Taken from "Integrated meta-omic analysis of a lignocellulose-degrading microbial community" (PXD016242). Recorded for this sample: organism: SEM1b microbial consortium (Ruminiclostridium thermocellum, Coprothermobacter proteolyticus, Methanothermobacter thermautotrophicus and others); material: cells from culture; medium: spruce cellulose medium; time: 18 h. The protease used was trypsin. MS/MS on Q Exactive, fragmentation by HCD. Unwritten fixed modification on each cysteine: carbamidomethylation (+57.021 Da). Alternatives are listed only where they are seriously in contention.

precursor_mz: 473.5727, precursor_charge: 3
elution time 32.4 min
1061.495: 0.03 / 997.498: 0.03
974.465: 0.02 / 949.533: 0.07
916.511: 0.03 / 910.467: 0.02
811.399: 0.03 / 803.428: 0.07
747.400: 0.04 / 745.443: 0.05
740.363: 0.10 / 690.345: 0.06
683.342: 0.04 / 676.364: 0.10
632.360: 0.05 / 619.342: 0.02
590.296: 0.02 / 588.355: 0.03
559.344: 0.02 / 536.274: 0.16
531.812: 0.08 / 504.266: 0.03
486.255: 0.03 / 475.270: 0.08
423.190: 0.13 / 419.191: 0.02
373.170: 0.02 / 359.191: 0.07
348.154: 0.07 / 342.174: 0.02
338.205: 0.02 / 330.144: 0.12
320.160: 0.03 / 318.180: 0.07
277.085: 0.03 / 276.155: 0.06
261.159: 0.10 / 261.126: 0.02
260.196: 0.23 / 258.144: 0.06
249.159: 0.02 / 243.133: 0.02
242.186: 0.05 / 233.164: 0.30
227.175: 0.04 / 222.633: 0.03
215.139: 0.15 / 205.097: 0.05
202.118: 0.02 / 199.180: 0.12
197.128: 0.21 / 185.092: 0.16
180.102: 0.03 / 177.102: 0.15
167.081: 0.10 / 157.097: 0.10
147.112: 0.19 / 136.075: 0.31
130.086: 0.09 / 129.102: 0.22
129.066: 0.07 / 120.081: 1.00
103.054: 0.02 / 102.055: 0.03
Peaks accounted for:
120.081 imm F
136.075 imm Y
233.164 a2
129.102 y1-H2O
147.112 y1
185.092 PS internal
536.274 y4
177.102 GF-CO internal
423.190 y3
330.144 PSY-H2O internal
740.363 y6
676.364 y6-CH4SO
157.097 PS-CO internal
167.081 PS-H2O internal
261.159 b2
130.086 y1-NH3
359.191 y3-CH4SO
348.154 PSY internal
318.180 GFL internal
129.066 AG internal
258.144 y2-H2O
276.155 y2
205.097 GF internal
747.400 y7-CH4SO
683.342 y5
811.399 y7
1061.495 y9
997.498 y9-CH4SO
102.055 imm E
277.085 M(ox)E internal
910.467 y8-CH4SO
261.126 LM(ox) internal
590.296 b5-H2O
342.174 y5^2
619.342 y5-CH4SO
974.465 y8
419.191 PSYA internal
Best hit: FLPSYAGFLM(ox)EK
Reliability: 99%
Mods: oxidation on M10 | Molecular formula: C68H99N13O18S | Monoisotopic mass: 1417.6952 Da | Mass error: +0.8 ppm | Share of listed intensity explained: 72% | Bond coverage: 10 of 11 | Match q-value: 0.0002 | Protein: Phosphoglycerate kinase (pgk, B5Y8I0) | Protein's organism: Coprothermobacter proteolyticus